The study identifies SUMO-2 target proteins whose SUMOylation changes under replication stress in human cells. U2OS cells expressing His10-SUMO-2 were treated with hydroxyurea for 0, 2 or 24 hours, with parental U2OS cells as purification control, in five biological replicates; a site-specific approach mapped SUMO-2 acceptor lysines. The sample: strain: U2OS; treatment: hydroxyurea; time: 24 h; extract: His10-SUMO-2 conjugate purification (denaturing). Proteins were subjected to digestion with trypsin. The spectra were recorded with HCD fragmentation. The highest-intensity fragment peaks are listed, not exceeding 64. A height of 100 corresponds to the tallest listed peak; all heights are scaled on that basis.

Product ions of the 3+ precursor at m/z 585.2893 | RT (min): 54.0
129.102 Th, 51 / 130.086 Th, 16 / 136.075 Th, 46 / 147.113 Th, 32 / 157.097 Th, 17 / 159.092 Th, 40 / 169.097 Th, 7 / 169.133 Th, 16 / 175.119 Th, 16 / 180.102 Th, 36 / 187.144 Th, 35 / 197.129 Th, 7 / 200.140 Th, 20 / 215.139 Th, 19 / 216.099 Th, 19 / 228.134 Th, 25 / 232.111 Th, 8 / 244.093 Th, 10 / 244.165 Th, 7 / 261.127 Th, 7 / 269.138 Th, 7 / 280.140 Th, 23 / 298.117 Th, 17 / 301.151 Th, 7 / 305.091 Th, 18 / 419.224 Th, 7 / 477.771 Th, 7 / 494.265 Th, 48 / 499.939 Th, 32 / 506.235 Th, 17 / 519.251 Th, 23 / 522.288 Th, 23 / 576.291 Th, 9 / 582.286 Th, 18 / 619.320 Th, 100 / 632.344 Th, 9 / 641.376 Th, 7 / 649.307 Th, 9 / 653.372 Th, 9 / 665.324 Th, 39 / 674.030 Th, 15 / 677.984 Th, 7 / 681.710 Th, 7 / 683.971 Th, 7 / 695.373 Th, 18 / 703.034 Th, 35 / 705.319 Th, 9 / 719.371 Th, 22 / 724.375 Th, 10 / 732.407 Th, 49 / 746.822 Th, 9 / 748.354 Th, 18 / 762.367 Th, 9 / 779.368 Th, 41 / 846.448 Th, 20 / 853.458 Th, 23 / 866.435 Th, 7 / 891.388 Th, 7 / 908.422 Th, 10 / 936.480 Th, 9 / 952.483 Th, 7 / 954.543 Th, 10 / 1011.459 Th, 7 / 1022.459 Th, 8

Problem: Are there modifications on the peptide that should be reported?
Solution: Yes, the peptide carries carbamylation on the N-terminus.

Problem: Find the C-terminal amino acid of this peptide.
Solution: Lysine, K.

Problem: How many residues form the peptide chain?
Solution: The peptide has 15 residues.

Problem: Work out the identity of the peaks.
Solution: y1 +K 147.113, y4 +PSY 494.265, y6 +GN 665.324, y7 +N 779.368, y8 +E 908.422, y9 +N 1022.459, b2 +[Carbamyl]-VH 280.140, b4 +PE 506.235, b5 +I 619.320, b6 +I 732.407, b7 +N 846.448, y1-H2O 129.102, y1-NH3 130.086, y8-NH3 891.388, immonium Y 136.075

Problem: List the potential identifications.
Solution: [Carbamyl]-VHPEIINENGNPSYK
Match probability: 99%

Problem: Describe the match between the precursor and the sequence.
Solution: Taking 585.2883 as the calculated m/z, the error equals +1.7 ppm.

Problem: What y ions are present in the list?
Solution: y1, y4, y6, y7, y8 and y9.

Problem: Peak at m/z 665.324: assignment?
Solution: The identity of the m/z 665.324 peak is y6: the last 6 residues (GNPSYK), charge 1+.

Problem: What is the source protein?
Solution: Thioredoxin domain-containing protein 12 (TXNDC12, O95881), residues 124 to 138.